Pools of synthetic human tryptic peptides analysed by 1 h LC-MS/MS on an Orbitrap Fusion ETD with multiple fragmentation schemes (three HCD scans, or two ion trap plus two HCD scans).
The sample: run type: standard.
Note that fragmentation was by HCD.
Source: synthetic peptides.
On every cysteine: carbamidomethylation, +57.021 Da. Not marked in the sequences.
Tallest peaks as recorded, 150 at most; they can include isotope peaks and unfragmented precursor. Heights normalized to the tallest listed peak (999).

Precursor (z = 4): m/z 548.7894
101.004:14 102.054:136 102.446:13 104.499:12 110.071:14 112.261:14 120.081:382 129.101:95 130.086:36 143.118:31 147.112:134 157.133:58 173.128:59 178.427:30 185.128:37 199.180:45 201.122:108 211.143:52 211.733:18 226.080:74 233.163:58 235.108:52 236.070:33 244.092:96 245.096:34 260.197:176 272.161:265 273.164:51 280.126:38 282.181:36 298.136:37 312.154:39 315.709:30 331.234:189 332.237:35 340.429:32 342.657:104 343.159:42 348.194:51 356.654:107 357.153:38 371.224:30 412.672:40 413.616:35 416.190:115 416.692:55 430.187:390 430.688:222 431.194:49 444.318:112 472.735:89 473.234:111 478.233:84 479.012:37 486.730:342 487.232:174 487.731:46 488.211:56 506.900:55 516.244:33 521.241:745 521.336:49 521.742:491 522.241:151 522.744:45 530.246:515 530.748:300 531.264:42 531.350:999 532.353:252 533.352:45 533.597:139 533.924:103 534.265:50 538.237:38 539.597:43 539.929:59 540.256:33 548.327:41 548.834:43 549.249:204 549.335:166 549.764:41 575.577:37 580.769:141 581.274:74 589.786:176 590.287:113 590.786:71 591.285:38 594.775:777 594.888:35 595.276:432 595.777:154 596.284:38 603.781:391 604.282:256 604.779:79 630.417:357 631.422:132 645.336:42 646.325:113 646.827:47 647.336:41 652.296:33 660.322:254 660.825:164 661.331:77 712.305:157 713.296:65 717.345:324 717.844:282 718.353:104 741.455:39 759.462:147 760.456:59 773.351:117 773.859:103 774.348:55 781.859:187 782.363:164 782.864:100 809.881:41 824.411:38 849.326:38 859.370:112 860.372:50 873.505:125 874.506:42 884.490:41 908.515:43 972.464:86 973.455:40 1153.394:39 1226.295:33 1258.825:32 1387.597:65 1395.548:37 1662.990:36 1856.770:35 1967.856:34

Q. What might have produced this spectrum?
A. SERDSHFISFLNEVSLALK [0.99]

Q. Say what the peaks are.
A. 102.054 imm. E, 110.071 imm. H, 120.081 imm. F, 129.101 y1-H2O, 130.086 y1-NH3, 147.112 y1, 157.133 internal LA-CO, 173.128 internal IS-CO, 185.128 internal LA, 201.122 internal IS, 226.080 internal NE-H2O, 235.108 internal SF, 244.092 internal NE, 245.096 internal NE 13C, 260.197 y2, 272.161 internal SLA, 273.164 internal SLA 13C, 315.709 y6^2, 331.234 y3, 332.237 y3 13C, 343.159 internal NEV, 348.194 internal FIS, 356.654 b6^2, 357.153 b6^2 13C, 430.187 b7^2, 430.688 b7^2 13C, 431.194 b7^2 13C2, 444.318 y4, 486.730 b8^2, 487.232 b8^2 13C, 487.731 b8^2 13C2, 488.211 b4, 521.241 b9-H2O^2, 521.742 b9-H2O^2 13C, 522.241 b9-H2O^2 13C2, 522.744 b9-H2O^2 13C3, 530.246 b9^2, 530.748 b9^2 13C, 531.350 y5, 532.353 y5 13C, 533.352 y5 13C2, 594.775 b10-H2O^2, 595.276 b10-H2O^2 13C, 595.777 b10-H2O^2 13C2, 603.781 b10^2, 604.282 b10^2 13C, 604.779 b10^2 13C2, 630.417 y6, 631.422 y6 13C, 660.322 b11^2, 660.825 b11^2 13C, 661.331 b11^2 13C2, 712.305 b6, 717.345 b12^2, 717.844 b12^2 13C, 741.455 y7-H2O, 759.462 y7, 773.351 b13-NH3^2, 773.859 b13-NH3^2 13C, 781.859 b13^2, 782.363 b13^2 13C, 782.864 b13^2 13C2, 859.370 b7, 860.372 b7 13C, 873.505 y8, 874.506 y8 13C

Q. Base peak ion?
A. The peak at m/z 531.350 is the ion y5, which here means the last 5 residues (SLALK), charge 1+.